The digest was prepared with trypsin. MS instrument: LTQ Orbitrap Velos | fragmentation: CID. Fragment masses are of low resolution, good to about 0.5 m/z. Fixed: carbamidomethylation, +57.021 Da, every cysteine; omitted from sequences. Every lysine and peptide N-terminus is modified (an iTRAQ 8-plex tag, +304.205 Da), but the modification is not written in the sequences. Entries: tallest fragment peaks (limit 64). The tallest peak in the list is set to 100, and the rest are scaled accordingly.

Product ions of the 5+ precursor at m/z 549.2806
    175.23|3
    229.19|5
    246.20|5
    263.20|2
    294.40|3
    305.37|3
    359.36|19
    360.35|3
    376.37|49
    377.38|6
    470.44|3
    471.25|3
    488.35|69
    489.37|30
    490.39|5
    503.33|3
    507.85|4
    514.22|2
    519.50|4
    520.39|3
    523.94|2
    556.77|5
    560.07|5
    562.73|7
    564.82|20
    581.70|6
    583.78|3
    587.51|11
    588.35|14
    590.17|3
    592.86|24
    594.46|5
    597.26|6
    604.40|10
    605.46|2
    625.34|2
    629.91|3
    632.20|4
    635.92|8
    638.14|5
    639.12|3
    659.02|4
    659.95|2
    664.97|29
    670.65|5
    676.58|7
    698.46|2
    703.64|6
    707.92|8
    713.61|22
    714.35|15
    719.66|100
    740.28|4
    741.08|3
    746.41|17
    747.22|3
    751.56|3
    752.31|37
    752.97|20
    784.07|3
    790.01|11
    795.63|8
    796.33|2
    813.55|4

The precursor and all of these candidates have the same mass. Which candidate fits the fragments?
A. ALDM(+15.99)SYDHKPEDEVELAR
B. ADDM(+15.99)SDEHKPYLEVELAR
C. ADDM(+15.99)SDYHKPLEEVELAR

The answer is ALDM(+15.99)SYDHKPEDEVELAR, option A.

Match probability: 99%
Fragment matches:
- 175.23: y1
- 246.20: y2
- 359.36: y3
- 488.35: y4
- 587.51: y5
- 635.92: y13+++
- 664.97: y14+++
- 752.31: y16+++
- 376.37: b1
- 604.40: b3
- 751.56: b4
- 719.66: b13+++
- 795.63: b15+++
- 229.19: y2-NH3
- 698.46: y6-H2O
- 360.35: y3 M+1
- 377.38: b1 M+1
- 605.46: b3 M+1